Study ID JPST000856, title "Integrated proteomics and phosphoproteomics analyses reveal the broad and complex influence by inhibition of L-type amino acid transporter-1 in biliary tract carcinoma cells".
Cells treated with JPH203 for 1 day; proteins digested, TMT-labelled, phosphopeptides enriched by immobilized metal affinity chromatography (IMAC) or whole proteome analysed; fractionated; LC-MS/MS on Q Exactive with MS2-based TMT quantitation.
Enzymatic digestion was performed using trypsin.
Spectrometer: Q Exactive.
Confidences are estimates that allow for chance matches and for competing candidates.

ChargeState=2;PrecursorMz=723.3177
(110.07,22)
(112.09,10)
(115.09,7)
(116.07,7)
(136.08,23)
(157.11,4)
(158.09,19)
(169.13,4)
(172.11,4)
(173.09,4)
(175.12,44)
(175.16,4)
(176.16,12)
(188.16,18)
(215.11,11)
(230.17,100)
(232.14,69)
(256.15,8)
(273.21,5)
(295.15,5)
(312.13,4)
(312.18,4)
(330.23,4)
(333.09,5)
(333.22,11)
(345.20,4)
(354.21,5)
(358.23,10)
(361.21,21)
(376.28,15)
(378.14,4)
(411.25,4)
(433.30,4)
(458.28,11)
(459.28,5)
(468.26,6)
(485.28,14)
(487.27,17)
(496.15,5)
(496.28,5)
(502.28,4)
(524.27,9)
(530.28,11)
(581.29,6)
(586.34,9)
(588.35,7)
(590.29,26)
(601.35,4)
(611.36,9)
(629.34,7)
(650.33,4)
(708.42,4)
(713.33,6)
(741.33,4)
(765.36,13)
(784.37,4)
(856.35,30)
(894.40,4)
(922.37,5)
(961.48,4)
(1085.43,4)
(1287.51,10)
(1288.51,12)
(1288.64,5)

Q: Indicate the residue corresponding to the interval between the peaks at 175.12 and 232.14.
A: The observed gap, 57.02, agrees with the residue mass of glycine (G), 57.02.

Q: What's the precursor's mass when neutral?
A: 1444.621 Da, calculated as (m/z − 1.00728) × 2.

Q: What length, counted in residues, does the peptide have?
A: Number of residues: 11.

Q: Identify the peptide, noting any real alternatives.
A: (+229.16)-MYGC(+57.02)DVGSDGR (prob. 99%)

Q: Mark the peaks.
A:
m/z 230.17: intact tag
m/z 232.14: y2
m/z 175.12: y1
m/z 856.35: b5
m/z 590.29: y6
m/z 136.08: imm. Y
m/z 361.21: b1
m/z 158.09: y1-NH3
m/z 333.22: a1
m/z 215.11: y2-NH3
m/z 112.09: imm. R-NH3
m/z 524.27: b2
m/z 713.33: a4
m/z 581.29: b3
m/z 496.28: a2
m/z 496.15: int(YGC(+57.02)D)
m/z 333.09: int(GC(+57.02)D)
m/z 922.37: y9
m/z 157.11: y1-H2O
m/z 741.33: b4
m/z 1085.43: y10

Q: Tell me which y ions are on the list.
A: y1, y2, y6, y9 and y10.

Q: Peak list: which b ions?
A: b1, b2, b3, b4 and b5.

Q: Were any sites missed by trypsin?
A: No missed cleavages.